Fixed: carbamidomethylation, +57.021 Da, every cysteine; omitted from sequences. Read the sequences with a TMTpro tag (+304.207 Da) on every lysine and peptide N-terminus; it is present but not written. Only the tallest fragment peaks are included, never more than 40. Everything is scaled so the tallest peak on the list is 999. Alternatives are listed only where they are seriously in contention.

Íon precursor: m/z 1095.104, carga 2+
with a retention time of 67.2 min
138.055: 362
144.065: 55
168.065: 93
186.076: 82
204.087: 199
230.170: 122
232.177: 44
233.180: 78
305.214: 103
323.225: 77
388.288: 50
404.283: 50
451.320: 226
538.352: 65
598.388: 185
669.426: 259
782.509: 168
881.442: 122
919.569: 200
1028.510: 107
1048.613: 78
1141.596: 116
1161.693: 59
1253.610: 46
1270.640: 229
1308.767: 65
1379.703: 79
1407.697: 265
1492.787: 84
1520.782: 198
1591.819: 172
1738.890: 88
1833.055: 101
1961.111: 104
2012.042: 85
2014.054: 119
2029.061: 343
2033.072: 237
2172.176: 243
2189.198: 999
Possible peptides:
  NNGAGYFLEHLAFK | secure, 99%
Theoretical neutral mass: 2188.1926 Da | Share of listed intensity explained: 61% | Bond coverage: 8 of 13 | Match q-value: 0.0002 | Precursor neutral mass: 2188.193 Da
Interpreted peaks: 305.214 (intact tag), 451.320 (y1), 598.388 (y2), 669.426 (y3), 782.509 (y4), 881.442 (b6), 919.569 (y5), 1028.510 (b7), 1048.613 (y6), 1141.596 (b8), 1161.693 (y7), 1253.610 (b9-NH3), 1270.640 (b9), 1308.767 (y8), 1379.703 (a10), 1407.697 (b10), 1492.787 (a11), 1520.782 (b11), 1591.819 (b12), 1738.890 (b13), 2189.198 (p)

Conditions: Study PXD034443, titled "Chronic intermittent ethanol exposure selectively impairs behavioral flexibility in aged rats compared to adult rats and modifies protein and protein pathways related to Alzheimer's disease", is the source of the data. Species of origin: Rattus norvegicus. The protease used was trypsin. Acquired on Q Exactive HF.